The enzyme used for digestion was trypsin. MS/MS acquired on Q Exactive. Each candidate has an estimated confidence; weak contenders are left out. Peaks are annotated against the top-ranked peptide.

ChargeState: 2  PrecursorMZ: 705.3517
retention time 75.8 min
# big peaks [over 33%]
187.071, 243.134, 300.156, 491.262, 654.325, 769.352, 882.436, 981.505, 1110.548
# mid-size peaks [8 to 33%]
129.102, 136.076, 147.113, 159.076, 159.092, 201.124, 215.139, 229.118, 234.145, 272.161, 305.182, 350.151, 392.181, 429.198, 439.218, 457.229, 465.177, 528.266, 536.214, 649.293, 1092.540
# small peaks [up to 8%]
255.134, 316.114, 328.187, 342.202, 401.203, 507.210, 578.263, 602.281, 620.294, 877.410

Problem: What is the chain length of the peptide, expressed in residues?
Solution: 12 amino acid residues.

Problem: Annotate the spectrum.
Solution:
147.113  y(1) +K
234.145  y(2) +S
305.182  y(3) +A
491.262  y(4) +W
654.325  y(5) +Y
769.352  y(6) +D
882.436  y(7) +L
981.505  y(8) +V
1110.548  y(9) +E
187.071  b(2) +DA
300.156  b(3) +I
429.198  b(4) +E
528.266  b(5) +V
129.102  y(1)-H2O
1092.540  y(9)-H2O
159.076  a(2)
272.161  a(3)
401.203  a(4)
201.124  internal EV-CO
215.139  internal IE-CO
229.118  internal EV
243.134  internal IE
328.187  internal VLD
342.202  internal IEV
350.151  internal YW
392.181  internal LDY
457.229  internal EVLD
465.177  internal DYW
536.214  internal DYWA
578.263  internal LDYW
136.076  immonium Y
159.092  immonium W

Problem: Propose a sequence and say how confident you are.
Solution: DAIEVLDYWASK
Est. probability: 99%
Runners-up: none

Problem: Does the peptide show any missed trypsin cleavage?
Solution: There are none.